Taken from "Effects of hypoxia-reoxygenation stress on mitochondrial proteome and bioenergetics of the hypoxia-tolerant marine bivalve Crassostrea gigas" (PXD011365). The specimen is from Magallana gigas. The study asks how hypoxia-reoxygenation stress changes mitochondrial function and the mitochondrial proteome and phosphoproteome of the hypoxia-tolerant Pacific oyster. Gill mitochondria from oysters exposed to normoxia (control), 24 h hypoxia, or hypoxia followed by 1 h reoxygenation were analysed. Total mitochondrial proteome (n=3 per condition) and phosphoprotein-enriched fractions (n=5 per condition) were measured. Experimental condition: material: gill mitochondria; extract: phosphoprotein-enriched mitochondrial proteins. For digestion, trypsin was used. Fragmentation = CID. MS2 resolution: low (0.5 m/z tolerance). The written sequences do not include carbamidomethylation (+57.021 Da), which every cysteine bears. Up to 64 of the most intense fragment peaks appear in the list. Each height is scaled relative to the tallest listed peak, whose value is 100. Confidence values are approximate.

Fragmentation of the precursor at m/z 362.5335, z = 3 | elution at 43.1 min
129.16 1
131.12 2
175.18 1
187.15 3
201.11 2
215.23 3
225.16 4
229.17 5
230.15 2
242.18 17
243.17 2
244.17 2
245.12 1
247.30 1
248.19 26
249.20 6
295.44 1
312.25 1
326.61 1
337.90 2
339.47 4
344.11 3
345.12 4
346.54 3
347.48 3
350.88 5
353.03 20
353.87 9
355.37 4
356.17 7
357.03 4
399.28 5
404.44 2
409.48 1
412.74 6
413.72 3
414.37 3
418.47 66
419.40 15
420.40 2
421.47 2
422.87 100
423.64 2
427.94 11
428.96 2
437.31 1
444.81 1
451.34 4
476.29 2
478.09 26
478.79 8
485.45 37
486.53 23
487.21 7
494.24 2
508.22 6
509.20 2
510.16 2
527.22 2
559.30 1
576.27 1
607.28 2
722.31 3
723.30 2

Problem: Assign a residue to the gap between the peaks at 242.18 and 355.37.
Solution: For a gap of 113.19, the match is leucine or isoleucine (L/I), with residue mass 113.08.

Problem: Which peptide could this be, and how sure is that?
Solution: IQIGFQSHR
Probability: 99%

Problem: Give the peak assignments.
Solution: 399.28 is y(3)+, 337.90 is y(5)++, 422.87 is y(7)++, 242.18 is b(2)+, 355.37 is b(3)+, 478.09 is y(8)-H2O++, 225.16 is b(2)-NH3+

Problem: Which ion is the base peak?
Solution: That's y(7)++ at m/z 422.87, in other words the last 7 residues (IGFQSHR), charge 2+.

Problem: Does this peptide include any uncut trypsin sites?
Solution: None present.

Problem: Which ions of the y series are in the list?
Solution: y3, y5 and y7.

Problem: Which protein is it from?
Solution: Eukaryotic translation initiation factor 4E (A0A8W8KY06), residues 281 to 289; the same sequence is also encoded elsewhere (other genes: 2).